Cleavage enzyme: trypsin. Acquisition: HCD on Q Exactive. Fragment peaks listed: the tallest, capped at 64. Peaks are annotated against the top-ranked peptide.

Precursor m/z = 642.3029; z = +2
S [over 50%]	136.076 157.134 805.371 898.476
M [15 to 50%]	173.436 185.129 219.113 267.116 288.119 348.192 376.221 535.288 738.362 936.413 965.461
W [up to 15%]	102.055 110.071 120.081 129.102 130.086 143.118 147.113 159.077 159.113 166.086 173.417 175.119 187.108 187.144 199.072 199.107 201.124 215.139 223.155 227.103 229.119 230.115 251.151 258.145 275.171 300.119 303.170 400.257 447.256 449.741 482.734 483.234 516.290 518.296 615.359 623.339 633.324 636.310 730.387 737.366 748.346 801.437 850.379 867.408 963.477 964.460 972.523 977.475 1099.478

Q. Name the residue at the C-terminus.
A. The residue is lysine (K).

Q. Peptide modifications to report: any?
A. Nope.

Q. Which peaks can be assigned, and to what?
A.
136.076: imm Y
805.371: y8
157.134: a2
936.413: y9
185.129: b2
376.221: y3
348.192: b3
129.102: y1-H2O
518.296: y5
633.324: y6
1099.478: y10
447.256: y4
258.145: y2-NH3
275.171: y2
147.113: y1
748.346: y7
230.115: int. TQ
130.086: y1-NH3

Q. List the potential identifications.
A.
  ALYMGDDAATQK	confident

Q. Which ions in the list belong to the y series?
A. y1, y2, y3, y4, y5, y6, y7, y8, y9 and y10.

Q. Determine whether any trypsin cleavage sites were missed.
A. No site was missed.

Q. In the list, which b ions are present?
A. b2 and b3.

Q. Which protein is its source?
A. (thale cress) hypothetical protein (At3g13940, A0A7G2EPU5), residues 206 to 217 (other genes whose proteins hold it: 2).